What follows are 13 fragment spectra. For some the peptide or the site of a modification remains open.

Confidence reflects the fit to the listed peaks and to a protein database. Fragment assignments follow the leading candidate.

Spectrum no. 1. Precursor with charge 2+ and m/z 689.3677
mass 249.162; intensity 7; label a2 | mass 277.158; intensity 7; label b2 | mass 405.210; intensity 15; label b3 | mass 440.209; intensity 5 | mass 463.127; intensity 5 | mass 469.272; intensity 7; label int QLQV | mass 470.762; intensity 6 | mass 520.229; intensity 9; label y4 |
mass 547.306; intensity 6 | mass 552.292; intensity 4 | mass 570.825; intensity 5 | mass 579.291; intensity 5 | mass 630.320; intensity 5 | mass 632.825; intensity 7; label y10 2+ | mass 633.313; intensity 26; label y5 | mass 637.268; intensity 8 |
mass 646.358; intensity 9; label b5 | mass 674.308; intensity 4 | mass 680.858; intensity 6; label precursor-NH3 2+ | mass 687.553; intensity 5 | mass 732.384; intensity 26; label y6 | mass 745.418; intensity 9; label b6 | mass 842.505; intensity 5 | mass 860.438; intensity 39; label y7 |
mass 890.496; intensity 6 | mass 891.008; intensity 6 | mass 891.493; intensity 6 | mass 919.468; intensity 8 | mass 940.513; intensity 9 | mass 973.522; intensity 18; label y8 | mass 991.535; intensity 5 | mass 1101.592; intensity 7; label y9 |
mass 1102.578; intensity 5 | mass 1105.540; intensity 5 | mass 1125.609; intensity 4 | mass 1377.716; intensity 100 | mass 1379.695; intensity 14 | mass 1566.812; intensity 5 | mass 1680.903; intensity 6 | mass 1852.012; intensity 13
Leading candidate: IYQLQVLANC(+57.02)R (0.99)

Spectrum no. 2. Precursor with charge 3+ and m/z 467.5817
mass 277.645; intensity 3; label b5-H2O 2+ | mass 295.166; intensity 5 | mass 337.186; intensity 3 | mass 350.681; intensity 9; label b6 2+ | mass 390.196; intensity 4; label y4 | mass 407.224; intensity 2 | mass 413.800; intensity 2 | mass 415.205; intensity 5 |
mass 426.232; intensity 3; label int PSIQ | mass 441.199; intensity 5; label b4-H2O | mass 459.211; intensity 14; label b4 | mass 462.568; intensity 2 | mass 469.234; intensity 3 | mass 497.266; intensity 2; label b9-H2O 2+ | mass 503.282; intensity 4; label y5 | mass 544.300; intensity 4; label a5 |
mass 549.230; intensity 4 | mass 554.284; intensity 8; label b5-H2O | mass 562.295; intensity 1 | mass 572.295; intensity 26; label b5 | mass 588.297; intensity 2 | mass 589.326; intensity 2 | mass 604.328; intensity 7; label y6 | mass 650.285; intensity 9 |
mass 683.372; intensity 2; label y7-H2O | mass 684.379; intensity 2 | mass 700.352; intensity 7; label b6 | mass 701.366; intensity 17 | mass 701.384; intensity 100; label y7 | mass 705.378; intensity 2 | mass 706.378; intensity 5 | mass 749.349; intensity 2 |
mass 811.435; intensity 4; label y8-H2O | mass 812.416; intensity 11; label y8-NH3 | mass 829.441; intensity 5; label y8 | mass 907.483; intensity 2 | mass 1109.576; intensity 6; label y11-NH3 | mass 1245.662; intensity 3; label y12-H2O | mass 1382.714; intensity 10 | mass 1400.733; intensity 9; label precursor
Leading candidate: HHPSIQPTLEGGK (0.99)

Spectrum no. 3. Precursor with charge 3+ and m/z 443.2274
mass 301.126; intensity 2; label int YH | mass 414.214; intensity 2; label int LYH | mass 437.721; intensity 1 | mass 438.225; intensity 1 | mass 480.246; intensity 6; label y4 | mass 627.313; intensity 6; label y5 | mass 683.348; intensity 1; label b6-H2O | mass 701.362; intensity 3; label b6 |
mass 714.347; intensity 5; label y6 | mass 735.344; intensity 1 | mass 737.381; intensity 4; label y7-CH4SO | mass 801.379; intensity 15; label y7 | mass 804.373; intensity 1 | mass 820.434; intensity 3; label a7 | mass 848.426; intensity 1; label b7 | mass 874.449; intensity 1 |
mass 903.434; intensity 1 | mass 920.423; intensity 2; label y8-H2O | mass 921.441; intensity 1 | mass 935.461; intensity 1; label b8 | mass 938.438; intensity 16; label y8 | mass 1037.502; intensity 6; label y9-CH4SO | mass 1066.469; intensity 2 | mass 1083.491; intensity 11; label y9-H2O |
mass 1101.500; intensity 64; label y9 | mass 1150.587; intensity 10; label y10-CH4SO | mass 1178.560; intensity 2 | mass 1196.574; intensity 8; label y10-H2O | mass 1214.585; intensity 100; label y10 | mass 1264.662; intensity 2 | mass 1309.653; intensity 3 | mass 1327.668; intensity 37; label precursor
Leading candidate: ILYHSSFSVM(+15.99)K (0.99)

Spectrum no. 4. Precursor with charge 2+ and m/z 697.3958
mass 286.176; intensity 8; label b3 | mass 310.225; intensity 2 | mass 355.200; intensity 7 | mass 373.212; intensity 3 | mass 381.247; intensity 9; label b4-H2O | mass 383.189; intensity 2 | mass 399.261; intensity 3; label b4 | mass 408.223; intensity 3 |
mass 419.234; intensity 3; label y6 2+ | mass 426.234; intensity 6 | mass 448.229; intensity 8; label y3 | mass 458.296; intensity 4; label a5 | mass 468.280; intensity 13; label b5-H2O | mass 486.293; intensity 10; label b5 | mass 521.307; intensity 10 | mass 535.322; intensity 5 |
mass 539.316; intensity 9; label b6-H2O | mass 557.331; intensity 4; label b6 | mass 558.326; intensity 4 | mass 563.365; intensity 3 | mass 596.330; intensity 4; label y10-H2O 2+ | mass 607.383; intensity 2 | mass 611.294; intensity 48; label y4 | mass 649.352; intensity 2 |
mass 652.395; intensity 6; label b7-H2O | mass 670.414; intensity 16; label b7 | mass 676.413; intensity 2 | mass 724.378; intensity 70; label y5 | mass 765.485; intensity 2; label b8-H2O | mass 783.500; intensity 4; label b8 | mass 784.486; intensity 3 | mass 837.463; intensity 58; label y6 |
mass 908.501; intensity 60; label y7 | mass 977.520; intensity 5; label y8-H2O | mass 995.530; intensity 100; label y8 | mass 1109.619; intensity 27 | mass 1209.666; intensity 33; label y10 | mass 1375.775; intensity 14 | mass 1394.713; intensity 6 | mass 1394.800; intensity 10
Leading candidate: AITLSALIYC(+57.02)LR (0.99)

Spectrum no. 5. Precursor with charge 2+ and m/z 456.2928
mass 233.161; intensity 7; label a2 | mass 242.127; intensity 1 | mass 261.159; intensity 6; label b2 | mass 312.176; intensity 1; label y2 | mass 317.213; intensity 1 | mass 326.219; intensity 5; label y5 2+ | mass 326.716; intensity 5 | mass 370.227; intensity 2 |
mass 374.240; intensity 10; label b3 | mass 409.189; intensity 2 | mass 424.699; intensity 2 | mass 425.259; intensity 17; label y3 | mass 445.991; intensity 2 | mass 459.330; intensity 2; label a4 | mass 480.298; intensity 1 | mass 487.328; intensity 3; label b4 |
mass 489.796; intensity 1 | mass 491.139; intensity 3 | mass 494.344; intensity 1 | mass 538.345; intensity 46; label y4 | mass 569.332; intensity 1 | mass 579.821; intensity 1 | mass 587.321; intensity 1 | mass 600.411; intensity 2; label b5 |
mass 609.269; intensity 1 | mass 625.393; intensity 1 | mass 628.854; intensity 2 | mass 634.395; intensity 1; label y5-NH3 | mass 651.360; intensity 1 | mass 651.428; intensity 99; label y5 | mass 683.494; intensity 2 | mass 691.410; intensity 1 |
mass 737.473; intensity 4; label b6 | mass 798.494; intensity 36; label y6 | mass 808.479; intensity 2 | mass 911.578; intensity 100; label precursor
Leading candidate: LFILIHR (0.99)

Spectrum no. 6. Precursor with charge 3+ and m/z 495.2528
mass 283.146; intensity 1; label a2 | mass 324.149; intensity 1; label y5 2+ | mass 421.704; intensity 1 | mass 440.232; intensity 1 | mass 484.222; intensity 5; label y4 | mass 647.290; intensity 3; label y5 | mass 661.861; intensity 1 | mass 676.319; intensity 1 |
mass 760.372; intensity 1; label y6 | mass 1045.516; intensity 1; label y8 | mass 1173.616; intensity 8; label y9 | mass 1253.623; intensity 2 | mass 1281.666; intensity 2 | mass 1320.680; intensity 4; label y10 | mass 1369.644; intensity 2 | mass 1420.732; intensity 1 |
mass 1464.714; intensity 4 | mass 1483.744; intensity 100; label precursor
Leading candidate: YFKVWLYHDGR (0.99)

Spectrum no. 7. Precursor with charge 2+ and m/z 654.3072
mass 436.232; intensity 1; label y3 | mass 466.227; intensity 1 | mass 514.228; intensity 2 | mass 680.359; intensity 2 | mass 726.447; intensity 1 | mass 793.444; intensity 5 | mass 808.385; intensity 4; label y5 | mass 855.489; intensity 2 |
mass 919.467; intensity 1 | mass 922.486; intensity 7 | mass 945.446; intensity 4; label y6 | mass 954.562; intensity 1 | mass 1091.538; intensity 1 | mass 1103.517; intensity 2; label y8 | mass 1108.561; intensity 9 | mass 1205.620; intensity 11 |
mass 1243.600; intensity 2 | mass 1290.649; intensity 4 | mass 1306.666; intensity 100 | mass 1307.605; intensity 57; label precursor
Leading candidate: GFSAHWWNFR (0.90)

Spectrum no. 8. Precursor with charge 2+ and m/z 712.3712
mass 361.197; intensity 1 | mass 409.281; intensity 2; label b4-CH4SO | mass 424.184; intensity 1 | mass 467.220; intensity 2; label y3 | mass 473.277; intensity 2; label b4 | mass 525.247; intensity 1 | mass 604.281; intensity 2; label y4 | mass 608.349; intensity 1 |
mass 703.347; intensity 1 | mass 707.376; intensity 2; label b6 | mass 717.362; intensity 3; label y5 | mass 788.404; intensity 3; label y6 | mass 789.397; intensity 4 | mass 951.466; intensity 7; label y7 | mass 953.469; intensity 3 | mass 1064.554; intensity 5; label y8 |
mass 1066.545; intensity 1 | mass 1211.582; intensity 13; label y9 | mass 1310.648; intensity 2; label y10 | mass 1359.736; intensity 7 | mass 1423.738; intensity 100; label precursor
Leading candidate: LVM(+15.99)LYALHYER (0.99)

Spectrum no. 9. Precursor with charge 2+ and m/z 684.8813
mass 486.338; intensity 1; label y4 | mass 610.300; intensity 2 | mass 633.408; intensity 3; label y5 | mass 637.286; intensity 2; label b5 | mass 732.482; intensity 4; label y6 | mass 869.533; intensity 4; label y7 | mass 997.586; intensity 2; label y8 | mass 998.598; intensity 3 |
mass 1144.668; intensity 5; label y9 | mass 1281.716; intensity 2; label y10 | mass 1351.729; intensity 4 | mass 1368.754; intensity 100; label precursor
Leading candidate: SHFQHVFVIVR (0.90)

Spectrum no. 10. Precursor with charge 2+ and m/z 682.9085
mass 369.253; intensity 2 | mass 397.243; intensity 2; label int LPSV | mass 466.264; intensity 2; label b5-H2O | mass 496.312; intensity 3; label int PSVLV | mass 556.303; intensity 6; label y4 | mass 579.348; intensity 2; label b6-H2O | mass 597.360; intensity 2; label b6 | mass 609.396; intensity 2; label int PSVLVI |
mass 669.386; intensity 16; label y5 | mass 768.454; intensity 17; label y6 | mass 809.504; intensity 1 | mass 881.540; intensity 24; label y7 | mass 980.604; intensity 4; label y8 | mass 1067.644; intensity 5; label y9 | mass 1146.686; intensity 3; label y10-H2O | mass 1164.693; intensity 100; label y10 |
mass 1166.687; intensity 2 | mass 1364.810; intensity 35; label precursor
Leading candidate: SLPSVLVIHLMR (0.99)

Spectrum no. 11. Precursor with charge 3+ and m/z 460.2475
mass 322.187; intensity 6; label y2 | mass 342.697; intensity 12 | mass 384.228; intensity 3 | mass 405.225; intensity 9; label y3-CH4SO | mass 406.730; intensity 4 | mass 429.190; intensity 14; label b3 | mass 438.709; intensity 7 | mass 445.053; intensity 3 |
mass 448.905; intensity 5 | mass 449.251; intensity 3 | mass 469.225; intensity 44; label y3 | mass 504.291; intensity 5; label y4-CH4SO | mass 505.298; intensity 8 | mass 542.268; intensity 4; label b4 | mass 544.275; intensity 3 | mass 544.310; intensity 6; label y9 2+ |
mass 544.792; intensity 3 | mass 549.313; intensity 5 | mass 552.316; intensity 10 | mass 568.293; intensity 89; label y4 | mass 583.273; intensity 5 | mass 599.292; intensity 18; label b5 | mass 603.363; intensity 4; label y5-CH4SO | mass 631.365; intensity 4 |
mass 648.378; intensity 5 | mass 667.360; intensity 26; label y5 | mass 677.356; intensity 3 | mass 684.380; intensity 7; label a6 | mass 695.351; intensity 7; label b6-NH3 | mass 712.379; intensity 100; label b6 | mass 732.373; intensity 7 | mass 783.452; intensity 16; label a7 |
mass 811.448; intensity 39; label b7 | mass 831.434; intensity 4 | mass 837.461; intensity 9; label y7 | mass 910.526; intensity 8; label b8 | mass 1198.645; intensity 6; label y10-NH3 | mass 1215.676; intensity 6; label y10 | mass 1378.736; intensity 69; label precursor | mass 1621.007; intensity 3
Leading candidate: YQHIGLVVM(+15.99)FR (0.99)

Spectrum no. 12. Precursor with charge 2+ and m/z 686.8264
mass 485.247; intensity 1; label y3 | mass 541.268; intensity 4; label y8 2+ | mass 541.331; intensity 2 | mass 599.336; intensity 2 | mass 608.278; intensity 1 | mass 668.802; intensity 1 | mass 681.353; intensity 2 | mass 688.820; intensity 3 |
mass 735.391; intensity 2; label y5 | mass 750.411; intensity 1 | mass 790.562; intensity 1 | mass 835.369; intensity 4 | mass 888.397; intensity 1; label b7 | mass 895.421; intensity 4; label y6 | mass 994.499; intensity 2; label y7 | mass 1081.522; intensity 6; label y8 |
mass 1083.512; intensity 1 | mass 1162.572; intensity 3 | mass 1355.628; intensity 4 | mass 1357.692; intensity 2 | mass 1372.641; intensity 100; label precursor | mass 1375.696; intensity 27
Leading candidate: YQSVC(+57.02)HLYFR (0.90)

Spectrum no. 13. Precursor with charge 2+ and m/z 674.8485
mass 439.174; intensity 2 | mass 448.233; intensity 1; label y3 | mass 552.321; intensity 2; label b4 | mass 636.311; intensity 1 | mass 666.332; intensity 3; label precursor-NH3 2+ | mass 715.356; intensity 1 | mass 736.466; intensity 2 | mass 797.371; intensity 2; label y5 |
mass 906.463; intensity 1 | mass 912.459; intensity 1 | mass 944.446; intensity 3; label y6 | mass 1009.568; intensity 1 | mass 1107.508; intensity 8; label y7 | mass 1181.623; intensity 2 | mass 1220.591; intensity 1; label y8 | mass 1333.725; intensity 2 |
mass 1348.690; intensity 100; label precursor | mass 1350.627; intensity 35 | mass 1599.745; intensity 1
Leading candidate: KIYFYWLC(+57.02)R (0.45); else KIYFYWIC(+57.02)R (0.45)
Mass alone cannot separate the I and L versions.

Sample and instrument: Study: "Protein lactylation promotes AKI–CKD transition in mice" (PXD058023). The biological source of the sample is Mus musculus. Digestion enzyme: trypsin. Acquired on timsTOF Pro. Fragment m/z values are singly charged equivalents where a charge could be assigned, and as recorded otherwise.